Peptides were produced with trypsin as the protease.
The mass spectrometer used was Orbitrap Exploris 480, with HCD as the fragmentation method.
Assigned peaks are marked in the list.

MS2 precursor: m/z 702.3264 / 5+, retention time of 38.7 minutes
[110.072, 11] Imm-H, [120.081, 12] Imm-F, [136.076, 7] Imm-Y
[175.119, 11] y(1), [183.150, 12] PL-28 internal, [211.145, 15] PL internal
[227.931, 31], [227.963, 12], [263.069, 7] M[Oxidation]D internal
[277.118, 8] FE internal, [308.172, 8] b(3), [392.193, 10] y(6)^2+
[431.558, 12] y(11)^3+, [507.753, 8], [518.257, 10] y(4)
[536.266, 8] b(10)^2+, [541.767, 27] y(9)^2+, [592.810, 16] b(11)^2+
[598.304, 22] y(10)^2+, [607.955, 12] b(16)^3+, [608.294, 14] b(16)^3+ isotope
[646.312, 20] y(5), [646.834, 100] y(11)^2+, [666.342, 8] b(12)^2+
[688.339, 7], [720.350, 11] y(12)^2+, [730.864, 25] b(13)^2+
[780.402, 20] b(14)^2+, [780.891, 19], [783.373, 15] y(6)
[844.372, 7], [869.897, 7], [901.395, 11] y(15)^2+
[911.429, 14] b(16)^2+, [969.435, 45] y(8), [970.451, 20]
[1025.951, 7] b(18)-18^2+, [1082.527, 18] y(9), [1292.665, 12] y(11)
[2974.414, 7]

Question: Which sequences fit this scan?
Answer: AVHGKDGKDYIFEVM[Oxidation]DC[Carbamidomethyl]SM[Oxidation]PLIGEHQVEDR (0.99)

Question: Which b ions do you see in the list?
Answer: b3, b10, b11, b12, b13, b14 and b16.

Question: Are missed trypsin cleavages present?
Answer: 2, C-terminal to K5 and K8.